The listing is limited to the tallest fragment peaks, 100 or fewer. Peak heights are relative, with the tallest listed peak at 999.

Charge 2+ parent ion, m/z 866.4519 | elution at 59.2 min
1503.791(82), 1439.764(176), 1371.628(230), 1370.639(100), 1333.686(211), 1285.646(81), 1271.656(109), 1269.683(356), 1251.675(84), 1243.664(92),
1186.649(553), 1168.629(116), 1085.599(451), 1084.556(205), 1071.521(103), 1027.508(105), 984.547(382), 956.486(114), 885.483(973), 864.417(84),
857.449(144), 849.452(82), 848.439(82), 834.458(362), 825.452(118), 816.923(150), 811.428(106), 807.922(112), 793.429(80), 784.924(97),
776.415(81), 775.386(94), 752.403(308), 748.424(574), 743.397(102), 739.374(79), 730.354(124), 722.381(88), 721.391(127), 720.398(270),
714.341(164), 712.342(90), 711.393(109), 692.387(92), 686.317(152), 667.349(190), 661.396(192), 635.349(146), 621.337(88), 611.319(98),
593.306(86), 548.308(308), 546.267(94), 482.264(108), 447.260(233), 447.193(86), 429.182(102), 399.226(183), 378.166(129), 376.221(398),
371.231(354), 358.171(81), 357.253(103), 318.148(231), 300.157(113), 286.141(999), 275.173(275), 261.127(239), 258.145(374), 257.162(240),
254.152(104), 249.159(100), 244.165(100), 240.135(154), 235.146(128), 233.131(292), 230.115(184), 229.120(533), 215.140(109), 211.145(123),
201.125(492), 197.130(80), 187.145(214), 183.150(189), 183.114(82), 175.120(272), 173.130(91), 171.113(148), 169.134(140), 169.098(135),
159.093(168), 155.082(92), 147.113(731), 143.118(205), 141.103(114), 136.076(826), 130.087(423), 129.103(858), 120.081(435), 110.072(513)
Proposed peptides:
- VEGLM[Oxidation]TTVHSLTATQK (confidence 50%)
- VEGLM[Oxidation]TTVHSITATQK (confidence 50%)
Observed mass: 1730.889 Da
Assignments, assuming the first: {"110.072": "immonium H", "129.103": "y1-H2O", "130.087": "y1-NH3", "143.118": "int GL-CO", "147.113": "y1", "171.113": "int GL", "187.145": "int LT-CO", "197.130": "int LT-H2O", "201.125": "a2", "215.140": "int LT", "229.120": "b2", "230.115": "int TQ", "233.131": "int LM[Oxidation]-CO", "257.162": "y2-H2O", "258.145": "a3", "261.127": "int LM[Oxidation]", "275.173": "y2", "286.141": "b3", "300.157": "int EGL", "318.148": "int GLM[Oxidation]", "371.231": "a4", "376.221": "y3", "399.226": "b4", "447.193": "int EGLM[Oxidation]", "447.260": "y4", "482.264": "b5-CH4SO", "546.267": "b5", "548.308": "y5", "635.349": "y12-CH4SO^2", "661.396": "y6", "667.349": "y12^2", "720.398": "y14-CH4SO^2", "730.354": "b7-H2O", "743.397": "y14-H2O^2", "748.424": "y7", "752.403": "y14^2", "784.924": "y15-CH4SO^2", "807.922": "y15-H2O^2", "816.923": "y15^2", "834.458": "precursor-CH4SO^2", "857.449": "precursor-H2O^2", "885.483": "y8", "984.547": "y9", "1071.521": "b10", "1085.599": "y10", "1168.629": "y11-H2O", "1186.649": "y11", "1269.683": "y12-CH4SO", "1285.646": "b12", "1333.686": "y12", "1503.791": "y14"}

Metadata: The peptides result from digestion with trypsin. Which fragmentation method? HCD.